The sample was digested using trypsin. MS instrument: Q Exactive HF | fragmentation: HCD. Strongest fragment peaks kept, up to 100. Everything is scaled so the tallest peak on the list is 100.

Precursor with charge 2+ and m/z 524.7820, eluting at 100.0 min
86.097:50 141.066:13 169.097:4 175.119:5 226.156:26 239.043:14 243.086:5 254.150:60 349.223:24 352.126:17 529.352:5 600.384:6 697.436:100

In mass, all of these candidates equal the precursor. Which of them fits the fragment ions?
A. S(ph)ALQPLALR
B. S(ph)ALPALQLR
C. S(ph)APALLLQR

Best fit: B

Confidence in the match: 99%
Fragment ions: [(175.119, "y1"), (529.352, "y4"), (600.384, "y5"), (697.436, "y6"), (349.223, "y6^2"), (239.043, "b2"), (352.126, "b3"), (141.066, "b2-98"), (254.150, "b3-98"), (169.097, "int PA"), (86.097, "imm L/I")]